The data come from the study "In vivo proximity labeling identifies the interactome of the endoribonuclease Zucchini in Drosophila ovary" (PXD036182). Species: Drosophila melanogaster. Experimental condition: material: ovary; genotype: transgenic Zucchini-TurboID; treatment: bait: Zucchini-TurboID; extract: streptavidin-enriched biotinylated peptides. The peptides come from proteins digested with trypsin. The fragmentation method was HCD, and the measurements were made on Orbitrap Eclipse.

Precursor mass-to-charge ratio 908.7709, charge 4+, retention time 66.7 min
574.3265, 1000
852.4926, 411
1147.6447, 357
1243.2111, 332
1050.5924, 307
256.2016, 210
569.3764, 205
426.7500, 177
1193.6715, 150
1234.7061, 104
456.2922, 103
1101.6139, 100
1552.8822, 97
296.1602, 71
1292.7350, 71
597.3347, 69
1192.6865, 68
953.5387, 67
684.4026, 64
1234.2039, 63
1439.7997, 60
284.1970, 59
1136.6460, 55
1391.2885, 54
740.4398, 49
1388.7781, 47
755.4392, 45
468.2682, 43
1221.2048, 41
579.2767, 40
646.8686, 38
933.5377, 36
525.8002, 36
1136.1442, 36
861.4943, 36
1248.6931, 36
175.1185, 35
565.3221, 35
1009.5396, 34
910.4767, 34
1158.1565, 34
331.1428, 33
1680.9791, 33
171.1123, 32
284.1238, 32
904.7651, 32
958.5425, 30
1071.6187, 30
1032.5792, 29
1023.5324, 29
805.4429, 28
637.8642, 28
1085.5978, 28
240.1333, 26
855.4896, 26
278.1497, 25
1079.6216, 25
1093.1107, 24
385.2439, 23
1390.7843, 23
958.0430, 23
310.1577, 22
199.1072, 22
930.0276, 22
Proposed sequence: (cam)-LLTQARPQLDVFLKYAKVELTPPTPADIPAIR
Assignment confidence: likely
Precursor neutral mass: 3631.054 Da
Peaks accounted for:
574.3265	y11^2+
852.4926	y8
1147.6447	y11
1243.2111	b21^2+
1050.5924	y10
256.2016	a2
569.3764	y5
426.7500	y8^2+
1193.6715	b10
1234.7061	b21-NH3^2+
456.2922	y4
1552.8822	b13
296.1602	int TPP
1292.7350	b11
597.3347	b10^2+
1192.6865	b20^2+
953.5387	y9
684.4026	y6
1234.2039	b21-H2O^2+
1439.7997	b12
284.1970	b2
1136.6460	b19^2+ isotope
1391.2885	b24^2+ isotope
740.4398	b6
755.4392	y7
468.2682	y9-H2O^2+
579.2767	int PPTPAD
646.8686	b11^2+
525.8002	y10^2+
1136.1442	b19^2+
861.4943	b22^3+
1248.6931	y12
175.1185	y1
565.3221	y11-H2O^2+
1680.9791	b14
171.1123	b1
284.1238	int PAD
958.5425	b16^2+ isotope
1071.6187	b18^2+
1032.5792	y10-H2O
637.8642	b11-H2O^2+
278.1497	int TPP-H2O
385.2439	b3
1390.7843	b24^2+
958.0430	b16^2+
199.1072	int TP